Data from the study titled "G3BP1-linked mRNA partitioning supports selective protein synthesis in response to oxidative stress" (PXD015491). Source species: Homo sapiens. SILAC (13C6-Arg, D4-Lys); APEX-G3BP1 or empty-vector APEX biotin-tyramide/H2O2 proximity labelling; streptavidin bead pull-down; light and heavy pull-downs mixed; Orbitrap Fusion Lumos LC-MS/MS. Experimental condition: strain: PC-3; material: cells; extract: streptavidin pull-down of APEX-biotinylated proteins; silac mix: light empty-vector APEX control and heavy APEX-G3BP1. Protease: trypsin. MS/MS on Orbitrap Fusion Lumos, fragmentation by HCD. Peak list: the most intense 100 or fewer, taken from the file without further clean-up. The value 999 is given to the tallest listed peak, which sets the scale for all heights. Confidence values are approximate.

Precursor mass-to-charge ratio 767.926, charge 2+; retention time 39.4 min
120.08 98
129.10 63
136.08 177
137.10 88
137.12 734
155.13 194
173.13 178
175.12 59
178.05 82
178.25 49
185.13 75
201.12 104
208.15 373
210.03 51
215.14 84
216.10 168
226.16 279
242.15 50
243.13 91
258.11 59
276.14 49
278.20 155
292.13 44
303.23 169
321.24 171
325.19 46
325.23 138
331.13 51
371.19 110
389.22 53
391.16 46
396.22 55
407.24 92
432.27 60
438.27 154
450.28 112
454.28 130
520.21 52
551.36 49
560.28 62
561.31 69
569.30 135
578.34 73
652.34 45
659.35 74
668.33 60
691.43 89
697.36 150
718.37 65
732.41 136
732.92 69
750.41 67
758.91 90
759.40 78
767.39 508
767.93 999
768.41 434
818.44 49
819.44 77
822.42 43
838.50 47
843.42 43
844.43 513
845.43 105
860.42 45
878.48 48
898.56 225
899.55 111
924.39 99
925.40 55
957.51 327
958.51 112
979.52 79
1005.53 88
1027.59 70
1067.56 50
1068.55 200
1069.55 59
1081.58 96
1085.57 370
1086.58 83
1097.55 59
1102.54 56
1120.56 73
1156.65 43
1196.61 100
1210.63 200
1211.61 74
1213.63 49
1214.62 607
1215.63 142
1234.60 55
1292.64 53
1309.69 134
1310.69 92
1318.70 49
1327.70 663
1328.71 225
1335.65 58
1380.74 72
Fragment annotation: 155.13 (y1), 226.16 (y2), 325.23 (y3), 454.28 (y4), 569.30 (y5), 697.36 (y6), 844.43 (y7), 957.51 (y8), 1085.57 (y9), 1214.62 (y10), 1327.70 (y11), 732.41 (y12++), 208.15 (b2), 321.24 (b3), 450.28 (b4), 578.34 (b5), 691.43 (b6), 838.50 (b7), 1081.58 (b9), 1210.63 (b10), 1309.69 (b11), 1380.74 (b12), 137.12 (y1-H2O), 1067.56 (y9-H2O), 1068.55 (y9-NH3), 1196.61 (y10-H2O), 303.23 (b3-H2O), 432.27 (b4-H2O), 561.31 (b5-NH3), 1292.64 (b11-NH3), 758.91 (p-H2O++), 767.93 (p++), 215.14 (int. LE-CO), 242.15 (int. QL), 243.13 (int. LE), 258.11 (int. EQ), 276.14 (int. FQ), 371.19 (int. LEQ), 389.22 (int. QLF), 391.16 (int. FQD), 520.21 (int. FQDE), 120.08 (imm F), 732.92 (y12++ isotope), 845.43 (y7 isotope), 958.51 (y8 isotope), 1069.55 (y9-NH3 isotope), 1086.58 (y9 isotope), 1215.63 (y10 isotope), 1310.69 (b11 isotope), 1328.71 (y11 isotope)
Peptide candidates: {"AK(+8)LEQLFQDEVAK(+8)": "firm"}
Formula: C56[13C]12H111N13[15N]4O22
Calculated mass: 1533.8374 Da
Backbone bonds with an ion: 12 of 12
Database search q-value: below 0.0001
Order taken from the database: none